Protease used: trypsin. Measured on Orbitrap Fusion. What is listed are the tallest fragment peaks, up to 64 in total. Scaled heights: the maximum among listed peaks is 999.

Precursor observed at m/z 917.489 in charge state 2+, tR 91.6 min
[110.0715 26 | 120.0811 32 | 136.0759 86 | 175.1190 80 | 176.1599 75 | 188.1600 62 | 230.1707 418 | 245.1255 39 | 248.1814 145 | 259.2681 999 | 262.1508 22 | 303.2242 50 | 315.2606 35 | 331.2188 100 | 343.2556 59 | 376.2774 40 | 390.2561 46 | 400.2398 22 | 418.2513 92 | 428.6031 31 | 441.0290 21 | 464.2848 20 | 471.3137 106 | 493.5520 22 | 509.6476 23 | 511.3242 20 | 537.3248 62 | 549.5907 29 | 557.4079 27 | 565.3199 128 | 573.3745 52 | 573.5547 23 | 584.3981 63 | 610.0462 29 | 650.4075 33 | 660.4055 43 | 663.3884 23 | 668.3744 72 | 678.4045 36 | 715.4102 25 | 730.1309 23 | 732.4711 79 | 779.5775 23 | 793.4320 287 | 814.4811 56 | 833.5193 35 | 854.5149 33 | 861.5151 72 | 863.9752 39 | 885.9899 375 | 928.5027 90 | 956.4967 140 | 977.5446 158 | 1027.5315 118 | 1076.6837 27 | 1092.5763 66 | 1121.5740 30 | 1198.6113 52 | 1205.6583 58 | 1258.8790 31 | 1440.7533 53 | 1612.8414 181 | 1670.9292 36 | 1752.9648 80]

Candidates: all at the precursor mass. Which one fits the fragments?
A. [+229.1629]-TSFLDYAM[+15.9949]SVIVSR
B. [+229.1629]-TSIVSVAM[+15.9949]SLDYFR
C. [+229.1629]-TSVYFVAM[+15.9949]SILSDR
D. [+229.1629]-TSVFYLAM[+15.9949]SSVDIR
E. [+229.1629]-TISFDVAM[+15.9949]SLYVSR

Answer: A
b and y ion matches: 11 for A, 3 for B, 3 for C, 3 for D and 5 for E.

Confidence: almost certain
Peak annotations: 120.0811 imm F, 136.0759 imm Y, 175.1190 y(1), 230.1707 cleaved tag, 245.1255 y(2)-NH3, 262.1508 y(2), 303.2242 a(1), 331.2188 b(1), 390.2561 a(2), 400.2398 b(2)-H2O, 418.2513 b(2), 537.3248 a(3), 565.3199 b(3), 573.3745 y(5), 650.4075 a(4), 660.4055 y(6), 678.4045 b(4), 793.4320 b(5), 814.4811 y(8)-CH4SO, 928.5027 a(6), 956.4967 b(6), 977.5446 y(9)-CH4SO, 1027.5315 b(7), 1092.5763 y(10)-CH4SO, 1205.6583 y(11)-CH4SO